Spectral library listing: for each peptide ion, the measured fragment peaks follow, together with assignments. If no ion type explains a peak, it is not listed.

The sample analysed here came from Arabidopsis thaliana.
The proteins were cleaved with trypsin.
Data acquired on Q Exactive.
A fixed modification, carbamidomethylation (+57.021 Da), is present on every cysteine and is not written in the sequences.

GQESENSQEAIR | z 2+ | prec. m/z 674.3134
158.093;69 = a2+
169.062;490 = b2-NH3+
175.120;381 = y1+
186.088;779 = b2+
199.072;97 = int ES-H2O
217.083;64 = int ES
258.110;38 = int QE
288.204;130 = y2+
298.105;130 = b3-NH3+
315.131;141 = b3+
359.242;282 = y3+
385.136;61 = b4-NH3+
488.285;235 = y4+
599.321;49 = y5-NH3+
616.345;212 = y5+
636.798;51 = y11-H2O++
703.377;470 = y6+
799.414;35 = y7-H2O+
800.398;118 = y7-NH3+
817.421;670 = y7+
928.456;56 = y8-H2O+
946.464;389 = y8+
1015.487;79 = y9-H2O+
1016.476;105 = y9-NH3+
1033.496;1000 = y9+
1144.529;197 = y10-H2O+
1162.539;796 = y10+
Certainty: very strong, 99%

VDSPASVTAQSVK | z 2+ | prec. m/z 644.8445
129.103;1000 = y1-H2O+
130.087;134 = y1-NH3+
141.103;256 = int PA-CO
147.113;229 = y1+
157.098;133 = int SP-CO
169.098;382 = int PA
185.093;154 = int SP
187.109;191 = a2+
215.104;453 = b2+
238.120;278 = int SPA-H2O
256.129;237 = int SPA
258.146;109 = int ASV
333.216;146 = y3+
461.275;97 = y4+
485.273;128 = y10-H2O++
494.281;376 = y10++
532.312;174 = y5+
633.360;569 = y6+
732.431;278 = y7+
819.463;839 = y8+
890.505;535 = y9+
987.555;353 = y10+
1189.613;96 = y12+
Certainty: very strong, 99%

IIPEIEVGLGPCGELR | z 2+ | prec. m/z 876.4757
175.120;193 = y1+
199.181;266 = a2+
288.204;134 = y2+
340.190;335 = int IPE
469.232;380 = int PEIE
568.303;206 = int PEIEV
731.356;286 = y6+
788.375;807 = y7+
901.459;208 = y8+
958.484;1000 = y9+
1057.548;481 = y10+
1186.595;426 = y11+
1299.683;280 = y12+
1525.770;369 = y14+
Certainty: very strong, 99%

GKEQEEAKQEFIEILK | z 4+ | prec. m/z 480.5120
120.082;1000 = imm. F
129.103;810 = y1-H2O+
130.087;233 = y1-NH3+
147.114;458 = y1+
186.125;245 = b2+
215.141;427 = int IE-CO
240.099;102 = int EQ-H2O
242.188;75 = y2-H2O+
243.135;302 = int IE
258.111;86 = int EQ
260.198;393 = y2+
297.157;85 = b3-H2O+
315.169;74 = b3+
356.220;134 = int IEI
373.284;180 = y3+
484.316;184 = y4-H2O+
502.326;547 = y4+
572.270;76 = b5+
579.282;263 = b10++
615.411;268 = y5+
772.351;133 = b7+
867.448;299 = y14++
Certainty: very strong, 99%